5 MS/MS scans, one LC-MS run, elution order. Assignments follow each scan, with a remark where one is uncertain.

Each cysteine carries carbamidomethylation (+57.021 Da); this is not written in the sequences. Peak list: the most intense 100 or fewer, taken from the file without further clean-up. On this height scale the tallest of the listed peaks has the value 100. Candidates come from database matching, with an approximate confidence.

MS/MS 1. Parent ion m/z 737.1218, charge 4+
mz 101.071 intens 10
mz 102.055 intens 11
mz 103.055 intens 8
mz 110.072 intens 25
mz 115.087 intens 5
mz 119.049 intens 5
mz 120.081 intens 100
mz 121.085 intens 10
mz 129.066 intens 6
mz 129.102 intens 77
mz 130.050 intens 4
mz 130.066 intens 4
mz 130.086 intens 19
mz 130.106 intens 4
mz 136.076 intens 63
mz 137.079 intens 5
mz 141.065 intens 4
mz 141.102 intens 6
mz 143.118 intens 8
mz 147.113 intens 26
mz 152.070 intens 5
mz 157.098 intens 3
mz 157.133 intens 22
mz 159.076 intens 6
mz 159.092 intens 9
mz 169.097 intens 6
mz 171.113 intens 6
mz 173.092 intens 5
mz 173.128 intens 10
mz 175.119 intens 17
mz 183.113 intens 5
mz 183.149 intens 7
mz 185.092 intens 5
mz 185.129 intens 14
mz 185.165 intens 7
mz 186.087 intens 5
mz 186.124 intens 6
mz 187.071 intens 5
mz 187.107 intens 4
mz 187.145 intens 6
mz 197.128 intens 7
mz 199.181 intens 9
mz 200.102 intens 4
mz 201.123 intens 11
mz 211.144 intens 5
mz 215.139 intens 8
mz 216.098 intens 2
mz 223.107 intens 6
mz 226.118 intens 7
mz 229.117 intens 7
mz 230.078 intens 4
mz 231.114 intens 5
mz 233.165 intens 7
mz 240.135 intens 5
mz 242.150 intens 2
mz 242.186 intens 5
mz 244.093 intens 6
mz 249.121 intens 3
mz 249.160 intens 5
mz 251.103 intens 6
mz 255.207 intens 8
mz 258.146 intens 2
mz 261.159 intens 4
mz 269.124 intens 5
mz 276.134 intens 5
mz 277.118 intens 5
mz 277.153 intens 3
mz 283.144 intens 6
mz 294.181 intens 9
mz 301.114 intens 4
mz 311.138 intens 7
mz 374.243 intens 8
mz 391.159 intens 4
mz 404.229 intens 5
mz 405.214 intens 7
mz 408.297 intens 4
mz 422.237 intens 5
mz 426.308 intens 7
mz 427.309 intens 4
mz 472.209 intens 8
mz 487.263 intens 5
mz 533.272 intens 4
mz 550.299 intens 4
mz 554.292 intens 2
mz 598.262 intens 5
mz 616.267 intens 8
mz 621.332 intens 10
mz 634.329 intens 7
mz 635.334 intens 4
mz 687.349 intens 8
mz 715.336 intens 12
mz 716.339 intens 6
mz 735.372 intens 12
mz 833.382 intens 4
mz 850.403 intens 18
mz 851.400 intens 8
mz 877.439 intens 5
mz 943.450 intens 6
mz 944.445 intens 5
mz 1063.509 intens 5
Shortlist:
#1 ALKLPSTGEGTQFYLFENVDNAQQFK	probable
Fragment ions: {"101.07": "imm. Q", "102.06": "imm. E", "120.08": "imm. F", "121.09": "imm. F+i", "129.10": "y1-H2O", "130.09": "y1-NH3", "136.08": "imm. Y", "137.08": "imm. Y+i", "147.11": "y1", "157.13": "a2", "185.13": "b2", "244.09": "int GEG", "277.15": "y2-NH3", "294.18": "y2", "301.11": "int DNA", "391.16": "int FEN", "404.23": "y3-H2O", "405.21": "y3-NH3", "408.30": "b4-H2O", "422.24": "y3", "426.31": "b4", "427.31": "b4+i", "533.27": "y4-NH3", "550.30": "y4", "621.33": "y5", "735.37": "y6", "833.38": "y7-NH3", "850.40": "y7", "851.40": "y7+i", "1063.51": "y9"}

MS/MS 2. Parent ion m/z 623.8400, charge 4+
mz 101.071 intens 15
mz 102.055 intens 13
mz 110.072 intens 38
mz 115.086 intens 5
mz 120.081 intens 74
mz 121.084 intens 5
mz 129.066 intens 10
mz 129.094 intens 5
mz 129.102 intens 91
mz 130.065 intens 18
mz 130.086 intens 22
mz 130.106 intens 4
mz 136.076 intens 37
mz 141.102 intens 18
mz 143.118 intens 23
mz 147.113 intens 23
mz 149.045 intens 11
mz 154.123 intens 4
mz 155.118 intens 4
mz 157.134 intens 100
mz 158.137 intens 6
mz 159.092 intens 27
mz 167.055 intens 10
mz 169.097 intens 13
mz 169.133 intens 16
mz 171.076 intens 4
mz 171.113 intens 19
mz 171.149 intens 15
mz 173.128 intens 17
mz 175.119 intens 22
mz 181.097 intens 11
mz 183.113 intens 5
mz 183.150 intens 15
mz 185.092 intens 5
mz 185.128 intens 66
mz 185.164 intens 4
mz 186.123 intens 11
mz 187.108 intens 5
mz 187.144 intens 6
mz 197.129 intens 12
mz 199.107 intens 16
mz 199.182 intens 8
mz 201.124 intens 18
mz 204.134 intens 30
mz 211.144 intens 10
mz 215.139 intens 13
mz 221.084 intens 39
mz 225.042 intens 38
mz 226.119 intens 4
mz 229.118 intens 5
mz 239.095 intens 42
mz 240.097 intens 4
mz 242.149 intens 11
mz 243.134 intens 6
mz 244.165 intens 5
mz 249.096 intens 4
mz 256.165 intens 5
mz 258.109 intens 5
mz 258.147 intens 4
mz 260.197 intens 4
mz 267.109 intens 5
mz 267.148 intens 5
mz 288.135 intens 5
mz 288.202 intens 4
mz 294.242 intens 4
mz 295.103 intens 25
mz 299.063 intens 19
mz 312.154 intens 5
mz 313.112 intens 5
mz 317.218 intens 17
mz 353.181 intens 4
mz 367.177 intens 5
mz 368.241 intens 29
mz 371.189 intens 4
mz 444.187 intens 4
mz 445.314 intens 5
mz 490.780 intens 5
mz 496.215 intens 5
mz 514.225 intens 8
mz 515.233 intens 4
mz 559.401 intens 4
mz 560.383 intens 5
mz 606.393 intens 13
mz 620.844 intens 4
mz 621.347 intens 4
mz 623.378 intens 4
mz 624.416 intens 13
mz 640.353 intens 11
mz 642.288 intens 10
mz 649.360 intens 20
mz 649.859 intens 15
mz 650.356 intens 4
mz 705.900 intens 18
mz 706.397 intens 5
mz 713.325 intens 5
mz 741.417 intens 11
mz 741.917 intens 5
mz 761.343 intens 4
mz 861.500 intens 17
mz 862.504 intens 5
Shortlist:
#1 ALAPTWEQ(+0.98)LALGLEHSETVKIGK	probable
#2 ALAPTWEQLALGLEHSETVKIGK at M+1	unlikely
A deamidated peptide is hard to tell from a heavier isotope of the unmodified one.
Fragment ions under the best match: {"102.06": "imm. E", "110.07": "imm. H", "129.10": "y1-H2O", "130.09": "y1-NH3", "130.11": "y1-H2O+i", "147.11": "y1", "157.13": "a2", "158.14": "a2+i", "159.09": "imm. W", "185.13": "b2", "186.12": "y2-H2O", "187.11": "y2-NH3", "204.13": "y2", "242.15": "int ALG", "256.17": "b3", "317.22": "y3", "445.31": "y4", "490.78": "y9-H2O(2+)", "514.23": "int PTWE", "515.23": "int PTWE+i", "620.84": "y11(2+)", "621.35": "y11(2+)+i", "640.35": "b6", "649.36": "y12(2+)", "649.86": "y12(2+)+i", "650.36": "y12(2+)+2i", "705.90": "y13(2+)", "706.40": "y13(2+)+i", "741.42": "y14(2+)", "741.92": "y14(2+)+i", "861.50": "y8", "862.50": "y8+i"}

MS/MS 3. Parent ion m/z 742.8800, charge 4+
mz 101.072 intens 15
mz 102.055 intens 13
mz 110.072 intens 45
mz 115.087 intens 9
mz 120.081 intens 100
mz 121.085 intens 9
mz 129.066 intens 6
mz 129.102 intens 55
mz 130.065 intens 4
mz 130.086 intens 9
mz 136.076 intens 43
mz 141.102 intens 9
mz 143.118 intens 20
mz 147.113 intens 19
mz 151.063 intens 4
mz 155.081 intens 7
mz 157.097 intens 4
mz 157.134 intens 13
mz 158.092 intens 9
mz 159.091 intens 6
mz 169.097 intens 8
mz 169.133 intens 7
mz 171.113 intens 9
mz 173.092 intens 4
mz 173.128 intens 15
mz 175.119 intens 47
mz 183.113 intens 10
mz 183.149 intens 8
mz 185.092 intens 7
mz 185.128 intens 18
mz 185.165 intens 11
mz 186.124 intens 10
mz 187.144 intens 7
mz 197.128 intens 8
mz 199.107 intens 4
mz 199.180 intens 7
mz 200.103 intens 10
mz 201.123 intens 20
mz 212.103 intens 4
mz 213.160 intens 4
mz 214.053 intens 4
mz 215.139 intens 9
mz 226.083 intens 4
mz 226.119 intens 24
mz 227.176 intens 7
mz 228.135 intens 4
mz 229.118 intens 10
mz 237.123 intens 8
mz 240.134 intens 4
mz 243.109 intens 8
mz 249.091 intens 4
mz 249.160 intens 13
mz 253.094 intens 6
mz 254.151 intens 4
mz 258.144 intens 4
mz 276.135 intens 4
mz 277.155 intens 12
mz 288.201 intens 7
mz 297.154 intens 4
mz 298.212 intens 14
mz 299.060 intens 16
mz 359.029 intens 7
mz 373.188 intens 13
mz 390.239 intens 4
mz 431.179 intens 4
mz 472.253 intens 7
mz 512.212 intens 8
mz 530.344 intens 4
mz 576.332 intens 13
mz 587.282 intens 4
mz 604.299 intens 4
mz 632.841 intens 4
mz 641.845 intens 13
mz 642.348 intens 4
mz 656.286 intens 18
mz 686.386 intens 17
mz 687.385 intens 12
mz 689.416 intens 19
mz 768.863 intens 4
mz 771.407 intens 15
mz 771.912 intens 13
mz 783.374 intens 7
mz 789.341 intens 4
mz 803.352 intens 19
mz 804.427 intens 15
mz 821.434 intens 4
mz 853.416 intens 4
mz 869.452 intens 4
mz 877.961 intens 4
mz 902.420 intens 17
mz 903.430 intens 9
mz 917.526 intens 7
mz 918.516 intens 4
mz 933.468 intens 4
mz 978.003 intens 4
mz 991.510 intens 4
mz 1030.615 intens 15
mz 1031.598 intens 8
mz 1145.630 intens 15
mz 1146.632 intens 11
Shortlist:
#1 LN(+0.98)SDPQFVLAQNVGTTHDLLDICLKR	probable
#2 LNSDPQ(+0.98)FVLAQNVGTTHDLLDICLKR	unlikely
The site of the modification is ambiguous.
Fragment ions under the best match: {"101.07": "imm. Q", "110.07": "imm. H", "120.08": "imm. F", "121.09": "imm. F+i", "158.09": "y1-NH3", "175.12": "y1", "201.12": "a2", "229.12": "b2", "240.13": "int VGT-H2O", "258.14": "int VGT", "373.19": "int PQF", "431.18": "b4", "472.25": "int PQFV", "576.33": "y4", "632.84": "y10-H2O(2+)", "641.85": "y10(2+)", "642.35": "y10(2+)+i", "656.29": "b6", "689.42": "y5", "771.41": "y13(2+)", "771.91": "y13(2+)+i", "803.35": "b7", "804.43": "y6", "869.45": "y15-NH3(2+)", "877.96": "y15(2+)", "902.42": "b8", "903.43": "b8+i", "917.53": "y7", "933.47": "y16-NH3(2+)", "1030.62": "y8", "1145.63": "y9", "1146.63": "y9+i"}

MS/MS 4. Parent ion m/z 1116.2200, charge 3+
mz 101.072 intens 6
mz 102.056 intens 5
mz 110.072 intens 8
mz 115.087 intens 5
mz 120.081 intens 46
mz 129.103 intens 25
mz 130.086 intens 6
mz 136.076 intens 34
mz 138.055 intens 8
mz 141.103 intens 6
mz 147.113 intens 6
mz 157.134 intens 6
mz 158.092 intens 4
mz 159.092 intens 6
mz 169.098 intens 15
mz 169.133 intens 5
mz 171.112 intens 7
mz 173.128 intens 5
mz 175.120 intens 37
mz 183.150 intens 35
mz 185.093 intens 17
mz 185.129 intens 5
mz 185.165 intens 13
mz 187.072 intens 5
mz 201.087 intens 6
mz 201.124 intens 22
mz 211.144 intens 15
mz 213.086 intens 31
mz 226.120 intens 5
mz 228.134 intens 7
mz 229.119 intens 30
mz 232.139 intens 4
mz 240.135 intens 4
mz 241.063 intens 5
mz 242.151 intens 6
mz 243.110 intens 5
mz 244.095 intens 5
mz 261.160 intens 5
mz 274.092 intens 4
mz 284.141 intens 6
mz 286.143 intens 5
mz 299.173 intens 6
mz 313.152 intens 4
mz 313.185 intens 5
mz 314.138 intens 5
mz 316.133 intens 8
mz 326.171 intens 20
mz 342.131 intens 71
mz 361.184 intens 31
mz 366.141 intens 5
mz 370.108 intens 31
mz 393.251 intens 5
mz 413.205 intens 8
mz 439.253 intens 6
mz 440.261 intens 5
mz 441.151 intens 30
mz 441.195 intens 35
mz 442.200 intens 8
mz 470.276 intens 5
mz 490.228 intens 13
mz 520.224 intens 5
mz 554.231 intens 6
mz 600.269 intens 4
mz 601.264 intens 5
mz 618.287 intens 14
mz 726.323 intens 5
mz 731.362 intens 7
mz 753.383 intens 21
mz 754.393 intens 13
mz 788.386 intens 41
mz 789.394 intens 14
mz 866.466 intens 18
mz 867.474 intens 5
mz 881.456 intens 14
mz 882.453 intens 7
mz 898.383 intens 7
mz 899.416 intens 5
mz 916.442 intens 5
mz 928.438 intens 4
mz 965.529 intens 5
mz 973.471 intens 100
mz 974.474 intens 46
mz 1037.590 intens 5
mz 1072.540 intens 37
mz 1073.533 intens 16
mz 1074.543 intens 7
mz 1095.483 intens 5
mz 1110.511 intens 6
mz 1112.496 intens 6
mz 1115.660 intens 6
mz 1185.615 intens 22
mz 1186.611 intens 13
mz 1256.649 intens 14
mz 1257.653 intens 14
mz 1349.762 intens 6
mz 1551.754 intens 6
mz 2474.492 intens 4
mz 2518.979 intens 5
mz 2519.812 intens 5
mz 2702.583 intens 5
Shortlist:
#1 VEPIPWN(+0.98)QAEGDLTPDEVVALVGQGLQEGER	possible
#2 VEPIPWNQ(+0.98)AEGDLTPDEVVALVGQGLQEGER	unlikely
The site of the modification is ambiguous.
Fragment ions under the best match: {"101.07": "imm. Q", "102.06": "imm. E", "158.09": "y1-NH3", "159.09": "imm. W", "175.12": "y1", "201.12": "a2", "229.12": "b2", "243.11": "int GQG", "286.14": "int GDL", "299.17": "int QGL", "326.17": "b3", "342.13": "int PDE", "361.18": "y3", "439.25": "b4", "490.23": "y4", "600.27": "y5-H2O", "601.26": "y5-NH3", "618.29": "y5", "731.36": "y6", "788.39": "y7", "789.39": "y7+i", "899.42": "y8-NH3", "916.44": "y8", "973.47": "y9", "974.47": "y9+i", "1072.54": "y10", "1185.62": "y11", "1186.61": "y11+i", "1256.65": "y12", "1257.65": "y12+i", "1551.75": "b14"}

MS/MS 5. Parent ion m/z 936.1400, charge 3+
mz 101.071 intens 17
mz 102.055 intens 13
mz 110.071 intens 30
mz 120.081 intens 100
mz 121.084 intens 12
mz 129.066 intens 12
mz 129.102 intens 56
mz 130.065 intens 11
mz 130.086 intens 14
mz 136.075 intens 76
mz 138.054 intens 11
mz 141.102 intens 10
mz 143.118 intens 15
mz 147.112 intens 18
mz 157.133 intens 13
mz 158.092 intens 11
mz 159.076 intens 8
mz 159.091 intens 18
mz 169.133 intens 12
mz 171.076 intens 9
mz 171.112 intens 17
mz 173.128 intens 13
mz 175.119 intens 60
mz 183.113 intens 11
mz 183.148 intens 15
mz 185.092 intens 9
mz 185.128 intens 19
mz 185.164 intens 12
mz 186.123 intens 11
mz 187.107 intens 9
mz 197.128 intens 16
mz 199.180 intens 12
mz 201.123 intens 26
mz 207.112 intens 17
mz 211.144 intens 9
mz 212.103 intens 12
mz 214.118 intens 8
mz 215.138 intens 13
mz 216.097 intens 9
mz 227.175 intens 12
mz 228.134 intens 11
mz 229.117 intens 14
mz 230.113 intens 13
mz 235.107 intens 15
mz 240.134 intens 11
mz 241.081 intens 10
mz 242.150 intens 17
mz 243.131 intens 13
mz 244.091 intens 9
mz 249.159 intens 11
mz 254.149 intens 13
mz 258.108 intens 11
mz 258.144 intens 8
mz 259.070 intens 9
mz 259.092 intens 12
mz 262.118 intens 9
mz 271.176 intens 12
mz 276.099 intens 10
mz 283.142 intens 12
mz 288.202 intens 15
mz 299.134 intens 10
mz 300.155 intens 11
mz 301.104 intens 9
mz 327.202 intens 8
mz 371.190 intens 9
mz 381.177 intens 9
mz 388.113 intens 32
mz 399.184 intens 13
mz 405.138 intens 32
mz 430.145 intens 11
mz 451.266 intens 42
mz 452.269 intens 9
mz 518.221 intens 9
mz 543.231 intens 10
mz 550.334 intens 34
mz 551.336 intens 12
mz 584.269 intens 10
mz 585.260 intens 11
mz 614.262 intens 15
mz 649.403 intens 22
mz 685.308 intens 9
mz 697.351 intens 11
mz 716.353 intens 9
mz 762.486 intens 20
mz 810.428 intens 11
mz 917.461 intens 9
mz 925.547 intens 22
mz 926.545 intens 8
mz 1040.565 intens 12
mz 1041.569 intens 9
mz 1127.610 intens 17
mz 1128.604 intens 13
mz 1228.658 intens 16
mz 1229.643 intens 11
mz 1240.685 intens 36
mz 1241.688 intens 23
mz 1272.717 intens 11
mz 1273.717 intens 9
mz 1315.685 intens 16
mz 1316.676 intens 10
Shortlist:
#1 QTSVADLLASFNDQSTSDYLVVYLR at M+1	probable
Fragment ions: {"101.07": "a1", "120.08": "imm. F", "121.08": "imm. F+i", "136.08": "imm. Y", "158.09": "y1-NH3", "175.12": "y1", "212.10": "b2-H2O", "230.11": "b2", "240.13": "int SVA-H2O", "258.14": "int SVA", "271.18": "y2-NH3", "288.20": "y2", "299.13": "b3-H2O", "300.16": "int ADL", "399.18": "b4-NH3", "451.27": "y3", "452.27": "y3+i", "550.33": "y4", "551.34": "y4+i", "584.27": "b6-H2O", "649.40": "y5", "697.35": "b7-H2O", "762.49": "y6", "810.43": "b8-H2O", "925.55": "y7", "926.55": "y7+i", "1040.57": "y8", "1041.57": "y8+i", "1127.61": "y9", "1128.60": "y9+i", "1228.66": "y10", "1315.69": "y11"}

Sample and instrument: Sample organism: Homo sapiens. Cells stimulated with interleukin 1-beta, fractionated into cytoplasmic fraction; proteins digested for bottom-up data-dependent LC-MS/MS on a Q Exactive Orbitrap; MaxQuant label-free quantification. The protein sample was treated with trypsin for digestion. The spectra were recorded with HCD fragmentation.